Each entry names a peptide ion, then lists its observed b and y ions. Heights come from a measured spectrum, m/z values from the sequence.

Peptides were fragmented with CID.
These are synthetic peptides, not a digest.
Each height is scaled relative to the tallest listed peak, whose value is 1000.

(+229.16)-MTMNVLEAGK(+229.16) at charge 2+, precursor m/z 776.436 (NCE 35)
361.2107   430 b(1)
376.2757   180 y(1)
433.2972   260 y(2)
462.2584   180 b(2)
504.3343   550 y(3)
593.2988   160 b(3)
596.3339   100 y(9)²⁺
633.3769   350 y(4)
707.3418   450 b(4)
746.4610   630 y(5)
806.4102   510 b(5)
845.5294   200 y(6)
919.4943   350 b(6)
959.5723   270 y(7)
1048.5369   490 b(7)
1090.6128   190 y(8)
1119.5740   220 b(8)
1176.5955   100 b(9)
1191.6605   1000 y(9)

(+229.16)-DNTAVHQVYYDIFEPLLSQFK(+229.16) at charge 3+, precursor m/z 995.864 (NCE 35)
376.2757   100 y(1)
434.2297   20 b(6)²⁺
498.2590   80 b(7)²⁺
523.3442   140 y(2)
531.3315   60 y(7)²⁺
547.7932   120 b(8)²⁺
560.2878   20 b(3)
629.3249   130 b(9)²⁺
631.3249   30 b(4)
651.4027   90 y(3)
669.3870   20 y(9)²⁺
710.8566   110 b(10)²⁺
725.9290   20 y(10)²⁺
730.3933   90 b(5)
738.4348   310 y(4)
768.3701   330 b(11)²⁺
783.4424   20 y(11)²⁺
824.9120   580 b(12)²⁺
851.5188   180 y(5)
864.9741   30 y(12)²⁺
867.4522   90 b(6)
898.4463   250 b(13)²⁺
946.5058   60 y(13)²⁺
962.9676   1000 b(14)²⁺
964.6029   120 y(6)
1011.4940   40 b(15)²⁺
1060.0693   20 y(15)²⁺
1061.6556   850 y(7)
1068.0360   230 b(16)²⁺
1094.5792   40 b(8)
1124.5780   340 b(17)²⁺
1128.5988   50 y(16)²⁺
1168.0940   90 b(18)²⁺
1178.1329   20 y(17)²⁺
1190.6982   180 y(8)
1213.6515   10 y(18)²⁺
1232.1233   60 b(19)²⁺
1257.6425   20 b(9)
1305.6575   90 b(20)²⁺
1321.1968   20 y(20)²⁺
1337.7666   250 y(9)
1420.7058   10 b(10)
1450.8507   50 y(10)
1535.7328   20 b(11)
1565.8777   50 y(11)
1648.8169   50 b(12)
1728.9410   30 y(12)
1795.8853   20 b(13)
1892.0043   30 y(13)
1924.9279   40 b(14)

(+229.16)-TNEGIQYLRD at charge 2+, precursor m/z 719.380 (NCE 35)
290.1459   20 y(2)
331.2179   80 b(1)
403.2299   40 y(3)
432.7323   10 y(7)²⁺
445.2608   110 b(2)
497.2536   10 y(8)²⁺
554.2751   10 y(9)²⁺
566.2933   110 y(4)
574.3034   430 b(3)
631.3249   440 b(4)
652.8616   1000 b(9)²⁺
694.3519   110 y(5)
744.4089   290 b(5)
807.4359   50 y(6)
864.4574   630 y(7)
872.4675   710 b(6)
993.5000   110 y(8)
1035.5309   330 b(7)
1107.5430   210 y(9)
1148.6149   190 b(8)

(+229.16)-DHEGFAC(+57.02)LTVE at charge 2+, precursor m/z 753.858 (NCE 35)
345.1971   59 b(1)
348.1765   29 y(3)
408.1979   59 b(5)²⁺
443.7165   118 b(6)²⁺
461.2606   29 y(4)
482.2561   59 b(2)
523.7318   353 b(7)²⁺
580.2738   412 b(8)²⁺
611.2986   59 b(3)
630.7977   1000 b(9)²⁺
668.3201   59 b(4)
680.3318   706 b(10)²⁺
692.3284   29 y(6)
815.3885   118 b(5)
886.4257   265 b(6)
1046.4563   88 b(7)
1159.5404   177 b(8)
1260.5880   29 b(9)

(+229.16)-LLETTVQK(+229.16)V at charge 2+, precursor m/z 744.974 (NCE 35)
343.2543   290 b(1)
452.7869   40 y(6)²⁺
456.3383   220 b(2)
475.3441   150 y(2)
585.3809   420 b(3)
603.4027   270 y(3)
686.4286   1000 b(4)
702.4711   150 y(4)
787.4763   150 b(5)
803.5188   170 y(5)
886.5447   150 b(6)
904.5665   400 y(6)
1014.6033   140 b(7)
1033.6091   310 y(7)
1146.6931   350 y(8)

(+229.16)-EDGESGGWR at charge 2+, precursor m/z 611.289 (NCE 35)
175.1190   90 y(1)
359.2128   120 b(1)
361.1983   20 y(2)
418.2197   20 y(3)
474.2397   920 b(2)
475.2412   100 y(4)
531.2612   70 b(3)
562.2732   570 y(5)
660.3038   510 b(4)
691.3158   30 y(6)
747.3358   140 b(5)
748.3373   1000 y(7)
804.3573   140 b(6)
861.3788   500 b(7)
863.3642   250 y(8)
1047.4581   350 b(8)

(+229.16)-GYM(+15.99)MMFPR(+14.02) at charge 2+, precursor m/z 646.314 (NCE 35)
189.1346   220 y(1)
286.1874   140 y(2)
287.1917   140 b(1)
348.1720   10 y(5)²⁺
421.6897   10 y(6)²⁺
433.2558   140 y(3)
450.2550   210 b(2)
503.2214   190 y(7)²⁺
564.2963   190 y(4)
597.2904   130 b(3)
728.3309   270 b(4)
842.3721   200 y(6)
859.3714   380 b(5)
1005.4355   180 y(7)
1006.4398   1000 b(6)
1103.4926   470 b(7)

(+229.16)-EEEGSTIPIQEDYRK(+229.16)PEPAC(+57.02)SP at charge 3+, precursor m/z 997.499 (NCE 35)
359.2128   80 b(1)
488.2554   70 b(2)
531.2231   90 y(5)
617.2980   100 b(3)
635.8424   20 y(9)²⁺
660.2657   50 y(6)
674.3195   30 b(4)
717.3741   1000 y(10)²⁺
757.3185   40 y(7)
761.3515   40 b(5)
774.8875   70 y(11)²⁺
839.4088   30 y(12)²⁺
862.3992   140 b(6)
903.4381   80 y(13)²⁺
938.9600   50 b(14)²⁺
959.9802   50 y(14)²⁺
975.4832   260 b(7)
1008.5065   120 y(15)²⁺
1065.0486   20 y(16)²⁺
1072.5360   10 b(8)
1114.5764   30 y(8)
1115.5724   60 y(17)²⁺
1117.5889   90 b(15)²⁺
1159.0884   10 y(18)²⁺
1166.1152   20 b(16)²⁺
1185.6200   30 b(9)
1187.5991   160 y(19)²⁺
1230.6366   320 b(17)²⁺
1252.1205   90 y(20)²⁺
1270.6775   20 y(9)
1279.1630   20 b(18)²⁺
1313.6786   20 b(10)
1314.6815   50 b(19)²⁺
1316.6417   70 y(21)²⁺
1394.6968   10 b(20)²⁺
1433.7408   50 y(10)
1442.7212   30 b(11)
1548.7678   10 y(11)
1557.7482   320 b(12)
1677.8104   10 y(12)

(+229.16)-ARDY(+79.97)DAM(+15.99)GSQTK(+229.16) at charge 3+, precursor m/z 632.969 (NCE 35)
229.1579   20 b(2)²⁺
286.6713   110 b(3)²⁺
303.1946   10 y(3)²⁺
346.7107   10 y(4)²⁺
375.2214   20 y(5)²⁺
376.2757   370 y(1)
408.1862   40 b(4)²⁺
448.7391   40 y(6)²⁺
457.3084   20 b(2)
465.6996   650 b(5)²⁺
477.3234   300 y(2)
484.2576   40 y(7)²⁺
501.2182   160 b(6)²⁺
572.3354   100 b(3)
574.7359   300 b(7)²⁺
603.2466   220 b(8)²⁺
605.3820   1000 y(3)
646.7626   60 b(9)²⁺
663.2859   10 y(9)²⁺
692.4140   80 y(4)
710.7919   130 b(10)²⁺
720.7994   60 y(10)²⁺
749.4355   160 y(5)
761.3157   70 b(11)²⁺
798.8500   40 y(11)²⁺
815.3651   30 b(4)
896.4709   20 y(6)
930.3920   30 b(5)
967.5080   110 y(7)
1001.4291   50 b(6)
1148.4645   20 b(7)
1205.4860   10 b(8)
1325.5646   10 y(9)